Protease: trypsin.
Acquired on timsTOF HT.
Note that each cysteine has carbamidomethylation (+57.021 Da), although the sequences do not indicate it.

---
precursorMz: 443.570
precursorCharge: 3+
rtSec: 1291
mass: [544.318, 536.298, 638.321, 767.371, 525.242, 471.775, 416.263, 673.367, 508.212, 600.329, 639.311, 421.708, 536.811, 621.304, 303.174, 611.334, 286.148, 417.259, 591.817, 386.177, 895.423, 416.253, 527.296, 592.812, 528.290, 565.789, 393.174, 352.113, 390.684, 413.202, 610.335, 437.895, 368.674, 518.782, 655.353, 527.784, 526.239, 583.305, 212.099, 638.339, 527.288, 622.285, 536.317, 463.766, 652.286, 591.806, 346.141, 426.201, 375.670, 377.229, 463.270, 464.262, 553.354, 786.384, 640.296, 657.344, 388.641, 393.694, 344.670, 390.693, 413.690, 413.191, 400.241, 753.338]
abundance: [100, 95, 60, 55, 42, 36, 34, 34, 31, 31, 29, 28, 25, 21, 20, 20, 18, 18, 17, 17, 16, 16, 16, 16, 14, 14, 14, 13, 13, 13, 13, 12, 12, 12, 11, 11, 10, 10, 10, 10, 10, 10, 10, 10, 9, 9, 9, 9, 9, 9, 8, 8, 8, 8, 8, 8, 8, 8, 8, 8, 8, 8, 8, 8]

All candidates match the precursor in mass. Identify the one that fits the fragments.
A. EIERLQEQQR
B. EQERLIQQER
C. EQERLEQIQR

It is C, EQERLEQIQR. How many b and y ions does each candidate match? 3 for A, 4 for B and 7 for C.

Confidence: very high, 99%
Annotation: 303.174 -> y2, 416.263 -> y3, 544.318 -> y4, 673.367 -> y5, 471.775 -> y7++, 536.298 -> y8++, 600.329 -> y9++, 286.148 -> y2-NH3, 527.296 -> y4-NH3, 655.353 -> y5-H2O, 463.270 -> y7-NH3++, 527.784 -> y8-NH3++, 591.817 -> y9-NH3++, 525.242 -> b4-H2O, 638.321 -> b5-H2O, 639.311 -> b5-NH3, 767.371 -> b6-H2O, 895.423 -> b7-H2O, 437.895 -> precursor-NH3+++, 528.290 -> y8-NH3++ isotope